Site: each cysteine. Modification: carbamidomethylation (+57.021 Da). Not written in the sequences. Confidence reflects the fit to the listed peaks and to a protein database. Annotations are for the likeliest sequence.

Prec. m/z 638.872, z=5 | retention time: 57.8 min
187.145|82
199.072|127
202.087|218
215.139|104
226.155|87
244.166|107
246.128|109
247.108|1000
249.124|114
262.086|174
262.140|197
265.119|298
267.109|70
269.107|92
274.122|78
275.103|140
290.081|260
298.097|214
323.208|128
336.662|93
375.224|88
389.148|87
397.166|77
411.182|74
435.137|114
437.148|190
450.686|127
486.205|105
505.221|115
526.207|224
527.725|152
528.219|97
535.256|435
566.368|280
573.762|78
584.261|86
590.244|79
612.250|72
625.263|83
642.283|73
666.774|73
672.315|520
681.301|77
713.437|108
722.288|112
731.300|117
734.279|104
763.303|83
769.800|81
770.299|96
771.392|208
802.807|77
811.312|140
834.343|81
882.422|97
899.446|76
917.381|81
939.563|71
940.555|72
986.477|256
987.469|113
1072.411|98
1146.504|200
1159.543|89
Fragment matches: 262.140 y2; 375.224 y3; 535.256 y4; 672.315 y5; 336.662 y5(2+); 771.392 y6; 899.446 y7; 986.477 y8; 1146.504 y9; 573.762 y9(2+); 882.422 y7-NH3; 275.103 b2-H2O; 435.137 b3-H2O; 265.119 a2; 389.148 internal-CLD; 397.166 internal-VHC; 411.182 internal-HCL; 437.148 internal-CEF; 505.221 internal-HGYF; 526.207 internal-HCLD
Best hit: EYCEFMHGYFHEEATLCSQVHCLDK
Match confidence: 90%
Formula: C138H196N36O44S4
Calculated monoisotopic mass: 3189.3089 Da
Share of listed intensity explained: 38%
Source protein: Inactive rhomboid protein 2 (RHBDF2, Q6PJF5)
Stretches of unproven order: E1-L16, D24-K25

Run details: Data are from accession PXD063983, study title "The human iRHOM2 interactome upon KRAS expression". The sample was prepared from Homo sapiens. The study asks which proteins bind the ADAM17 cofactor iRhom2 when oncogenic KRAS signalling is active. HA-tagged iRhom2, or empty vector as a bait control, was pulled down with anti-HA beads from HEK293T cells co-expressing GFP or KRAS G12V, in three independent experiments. Sample conditions: material: cells (anti-HA immunoprecipitate); genotype: HA-iRhom2 wild type; treatment: KRAS G12V expression; medium: DMEM high glucose with 10% FBS; extract: anti-HA pull-down, on-bead tryptic digest. Digestion was done with trypsin. Peptides were fragmented with HCD and the spectra were recorded on Q Exactive.